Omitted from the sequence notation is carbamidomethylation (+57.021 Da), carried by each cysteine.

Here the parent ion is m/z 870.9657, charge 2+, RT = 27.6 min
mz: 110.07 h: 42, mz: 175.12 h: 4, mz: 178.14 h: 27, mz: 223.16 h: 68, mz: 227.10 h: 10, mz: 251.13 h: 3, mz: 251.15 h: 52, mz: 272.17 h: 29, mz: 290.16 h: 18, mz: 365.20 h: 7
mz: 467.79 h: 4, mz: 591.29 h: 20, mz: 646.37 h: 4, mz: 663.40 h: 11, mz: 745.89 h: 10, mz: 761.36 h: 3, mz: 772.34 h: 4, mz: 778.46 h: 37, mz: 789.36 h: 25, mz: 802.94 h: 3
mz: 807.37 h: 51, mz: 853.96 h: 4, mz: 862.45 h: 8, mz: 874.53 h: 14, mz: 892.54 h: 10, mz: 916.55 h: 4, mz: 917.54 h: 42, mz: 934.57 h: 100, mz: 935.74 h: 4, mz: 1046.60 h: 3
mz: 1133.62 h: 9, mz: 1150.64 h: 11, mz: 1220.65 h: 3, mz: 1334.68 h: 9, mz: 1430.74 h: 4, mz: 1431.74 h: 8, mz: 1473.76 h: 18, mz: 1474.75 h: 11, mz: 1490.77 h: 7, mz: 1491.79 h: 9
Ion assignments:
175.12  y1
272.17  y2
934.57  y8
467.79  y8²⁺
1150.64  y10
1490.77  y14
745.89  y14²⁺
251.15  b2
365.20  b4
591.29  b6
807.37  b8
917.54  y8-NH3
1133.62  y10-NH3
1473.76  y14-NH3
290.16  b3-H2O
789.36  b8-H2O
223.16  a2
862.45  precursor-NH3²⁺
227.10  int. PE
663.40  int. PPQALR
110.07  imm(H)
Peptide matches:
* HIGGPESEPPQALRPR (0.90)
Calculated mass: 1739.9067 Da
Error: +5.8 ppm
Matched intensity: 77%
Cleavages seen: 6 of 15
Protein's organism: Homo sapiens
Observed mass: 1739.917 Da
Order not fixed by the main ion series: H1-I2, P5-E6, S7-E8, P9-R14

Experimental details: The analysed material came from Homo sapiens. Enzyme used for proteolysis: trypsin. The data were collected using HCD fragmentation.